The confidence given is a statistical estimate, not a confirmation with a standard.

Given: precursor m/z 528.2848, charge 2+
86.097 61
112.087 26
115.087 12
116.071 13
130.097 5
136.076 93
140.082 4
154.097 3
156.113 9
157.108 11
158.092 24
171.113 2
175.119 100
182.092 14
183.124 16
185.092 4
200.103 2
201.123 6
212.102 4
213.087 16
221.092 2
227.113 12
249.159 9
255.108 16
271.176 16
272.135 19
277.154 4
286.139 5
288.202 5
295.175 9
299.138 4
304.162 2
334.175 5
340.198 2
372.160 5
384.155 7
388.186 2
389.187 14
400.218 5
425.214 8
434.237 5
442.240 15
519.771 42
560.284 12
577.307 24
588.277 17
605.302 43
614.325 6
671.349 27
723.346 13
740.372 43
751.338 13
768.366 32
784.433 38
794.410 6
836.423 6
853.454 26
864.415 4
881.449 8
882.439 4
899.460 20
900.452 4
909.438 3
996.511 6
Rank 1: RDIGYYLR, 99%
Modifications: none
Calculated monoisotopic mass: 1054.5560 Da
Mass error: -0.9 ppm
Matched intensity: 78%
Cleavages seen: 7 of 7
Source protein: Phycocyanin, alpha subunit (Osc7112_2008, K9VG69)
Precursor neutral mass: 1054.555 Da
Termini: one end was not made by the enzyme
Ion assignments:
175.119: y1
136.076: imm. Y
86.097: imm. L/I
740.372: a6
605.302: b5
519.771: prec-NH3^2
784.433: y6
768.366: b6
671.349: y5
112.087: imm. R-NH3
853.454: a7
158.092: y1-NH3
577.307: a5
899.460: y7
272.135: b2
588.277: b5-NH3
255.108: b2-NH3
271.176: y2-NH3
442.240: b4
751.338: b6-NH3
157.108: y1-H2O
249.159: internal YL-CO
881.449: b7
425.214: b4-NH3
384.155: internal GYY
614.325: y4
434.237: y3-NH3
286.139: internal DIG
334.175: internal IGY
288.202: y2
864.415: b7-NH3
277.154: internal YL
882.439: y7-NH3
221.092: internal GY
171.113: internal IG

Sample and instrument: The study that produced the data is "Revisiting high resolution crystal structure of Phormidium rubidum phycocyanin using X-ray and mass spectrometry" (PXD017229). The sample was obtained from Phormidium rubidum A09DM. Conditions of this sample: strain: A09DM; material: purified phycocyanin; extract: Trypsin/Lys-C digest. Digestion was done with trypsin. The instrument was Q Exactive.